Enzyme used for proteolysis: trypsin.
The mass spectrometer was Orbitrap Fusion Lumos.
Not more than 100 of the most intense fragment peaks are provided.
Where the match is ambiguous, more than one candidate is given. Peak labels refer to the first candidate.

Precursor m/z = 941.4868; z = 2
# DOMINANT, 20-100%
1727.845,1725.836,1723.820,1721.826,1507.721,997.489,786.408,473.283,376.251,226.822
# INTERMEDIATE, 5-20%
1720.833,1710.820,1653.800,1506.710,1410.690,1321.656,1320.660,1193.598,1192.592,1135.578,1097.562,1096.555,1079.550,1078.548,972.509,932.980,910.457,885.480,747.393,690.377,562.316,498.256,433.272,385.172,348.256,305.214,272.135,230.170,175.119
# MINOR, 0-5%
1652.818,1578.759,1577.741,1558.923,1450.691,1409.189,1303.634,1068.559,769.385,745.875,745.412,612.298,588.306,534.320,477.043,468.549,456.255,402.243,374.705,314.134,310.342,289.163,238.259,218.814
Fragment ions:
- y1, 175.119
- y2-NH3, 272.135
- y2, 289.163
- cleaved tag, 305.214
- PTD internal, 314.134
- a1, 348.256
- b1, 376.251
- PTDA internal, 385.172
- y3, 402.243
- b2, 433.272
- y4-NH3, 456.255
- y4, 473.283
- PTDAI internal, 498.256
- a3, 534.320
- b3, 562.316
- y5, 588.306
- PTDAIN internal, 612.298
- b4, 690.377
- b5, 747.393
- y7-NH3, 769.385
- y7, 786.408
- y8, 885.480
- b6, 910.457
- precursor-NH3(2+), 932.980
- y9, 972.509
- b7, 997.489
- a8, 1068.559
- b8-H2O, 1078.548
- b8-H2O M+1, 1079.550
- b8, 1096.555
- b8 M+1, 1097.562
- y10, 1135.578
- y11, 1192.592
- b9, 1193.598
- y12-NH3, 1303.634
- y12, 1320.660
- y14, 1506.710
Peptide: [TMTpro]-AGEQGYSVPTDAINR
Estimated confidence: confident, 99%
Competing matches: none found
Formula: C74[13C]7H129N21[15N]2O28; Calculated mass: 1880.9553 Da; Mass error: +2.0 ppm; Bond coverage: 14 of 14; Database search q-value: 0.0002; Observed mass: 1880.959 Da; Order not fixed by the main ion series: none